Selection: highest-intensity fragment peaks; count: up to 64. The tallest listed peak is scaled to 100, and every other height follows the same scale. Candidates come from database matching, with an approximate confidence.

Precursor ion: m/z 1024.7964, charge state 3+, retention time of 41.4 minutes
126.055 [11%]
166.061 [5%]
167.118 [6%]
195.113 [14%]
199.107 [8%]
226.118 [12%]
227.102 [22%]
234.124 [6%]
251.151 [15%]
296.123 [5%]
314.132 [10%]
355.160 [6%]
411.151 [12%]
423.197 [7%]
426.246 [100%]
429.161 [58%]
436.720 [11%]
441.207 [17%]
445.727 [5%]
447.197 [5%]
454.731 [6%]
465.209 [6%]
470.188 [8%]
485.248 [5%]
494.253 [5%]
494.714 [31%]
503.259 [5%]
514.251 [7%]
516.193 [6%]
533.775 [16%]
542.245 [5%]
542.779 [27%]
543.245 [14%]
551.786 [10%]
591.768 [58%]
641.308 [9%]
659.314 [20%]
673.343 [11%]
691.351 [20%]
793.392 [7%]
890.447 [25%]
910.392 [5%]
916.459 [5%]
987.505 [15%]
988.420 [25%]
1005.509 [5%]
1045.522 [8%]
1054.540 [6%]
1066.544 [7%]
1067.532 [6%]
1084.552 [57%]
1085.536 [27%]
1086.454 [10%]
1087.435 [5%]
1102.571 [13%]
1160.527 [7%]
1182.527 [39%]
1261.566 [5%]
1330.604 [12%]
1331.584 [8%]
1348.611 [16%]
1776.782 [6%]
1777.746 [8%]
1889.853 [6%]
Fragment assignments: 426.246: y4 | 988.420: y9 | 494.714: y9(2+) | 543.245: y10(2+) | 1182.527: y11 | 591.768: y11(2+) | 251.151: b2 | 691.351: b6 | 916.459: b8 | 1045.522: b9 | 1160.527: b10 | 1261.566: b11 | 1348.611: b12 | 1776.782: b16 | 1889.853: b17 | 793.392: y8-H3PO4 | 890.447: y9-H3PO4 | 445.727: y9-H3PO4(2+) | 987.505: y10-H3PO4 | 494.253: y10-H3PO4(2+) | 1084.552: y11-H3PO4 | 542.779: y11-H3PO4(2+) | 673.343: b6-H2O | 514.251: b9-H2O(2+) | 1330.604: b12-H2O | 1331.584: b12-NH3 | 167.118: int(PP-CO) | 195.113: int(PP) | 199.107: int(PE-CO) | 226.118: int(PQ) | 227.102: int(PE) | 296.123: int(SPE-H2O) | 314.132: int(SPE) | 355.160: int(PQE) | 429.161: int(PESD) | 441.207: int(PQSQ) | 470.188: int(PQED) | 503.259: int(PPPPN) | 542.245: int(PESDI)
Best candidate: IHPQSQPQEDTSPESDIPPPPNSS(+79.97)PPGR selected as M+1 [leaning, 75%]; else IHPQSQPQEDTSPESDIPPPPNS(+79.97)SPPGR selected as M+1 [doubtful, 15%]
Same sequence; the site is what is uncertain.
Source protein: Neutrophil cytosol factor 2 (Ncf2, O70145)

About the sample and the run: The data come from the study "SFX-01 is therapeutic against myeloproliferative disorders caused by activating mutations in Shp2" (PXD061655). The origin of the sample is Mus musculus. Recorded for this sample: material: CD11b+ myeloid bone marrow cells; genotype: Ptpn11 D61G heterozygous; time: 2 h; medium: serum-free medium; extract: TiO2-enriched phosphopeptides. The proteins had been digested by trypsin. Instrument used: Q Exactive.